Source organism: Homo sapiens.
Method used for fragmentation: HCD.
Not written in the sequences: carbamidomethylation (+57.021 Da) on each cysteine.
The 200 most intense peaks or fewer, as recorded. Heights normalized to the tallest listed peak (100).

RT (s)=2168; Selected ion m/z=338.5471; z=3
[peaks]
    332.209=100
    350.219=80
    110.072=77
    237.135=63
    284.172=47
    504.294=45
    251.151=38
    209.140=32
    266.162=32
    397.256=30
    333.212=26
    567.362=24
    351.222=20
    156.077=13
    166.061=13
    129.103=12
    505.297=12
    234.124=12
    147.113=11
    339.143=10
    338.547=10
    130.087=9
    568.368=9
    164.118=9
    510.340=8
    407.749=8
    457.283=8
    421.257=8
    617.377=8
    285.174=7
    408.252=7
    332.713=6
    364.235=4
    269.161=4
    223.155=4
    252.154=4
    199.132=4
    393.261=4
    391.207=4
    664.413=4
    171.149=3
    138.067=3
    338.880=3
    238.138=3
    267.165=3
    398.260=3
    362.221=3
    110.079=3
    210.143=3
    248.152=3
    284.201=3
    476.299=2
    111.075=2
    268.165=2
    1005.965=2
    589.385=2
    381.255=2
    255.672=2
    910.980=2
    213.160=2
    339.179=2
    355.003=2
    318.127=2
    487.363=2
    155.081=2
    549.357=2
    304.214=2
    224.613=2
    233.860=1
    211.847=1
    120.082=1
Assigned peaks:
147.113 → y1
284.172 → y2
397.256 → y3
199.132 → y3++
510.340 → y4
255.672 → y4++
567.362 → y5
664.413 → y6
237.135 → b2
350.219 → b3
504.294 → b5
617.377 → b6
129.103 → y1-H2O
130.087 → y1-NH3
266.162 → y2-H2O
332.209 → b3-H2O
209.140 → a2
476.299 → a5
589.385 → a6
338.547 → precursor+++
155.081 → internal-PG
213.160 → internal-VL
223.155 → internal-IH-CO
251.151 → internal-IH
268.165 → internal-LPG
364.235 → internal-LIH
421.257 → internal-GLIH
110.072 → immonium H
111.075 → immonium H isotope
210.143 → a2 isotope
238.138 → b2 isotope
252.154 → internal-IH isotope
267.165 → y2-H2O isotope
285.174 → y2 isotope
333.212 → b3-H2O isotope
338.880 → precursor+++ isotope
351.222 → b3 isotope
398.260 → y3 isotope
505.297 → b5 isotope
568.368 → y5 isotope
Proposed sequence: HVLPGLIHK - confident
Modifications: none; Molecular formula: C48H80N14O10; Mass error: +1.3 ppm; Taxon: Homo sapiens; Observed mass: 1012.619 Da; Stretches of unproven order: H1-V2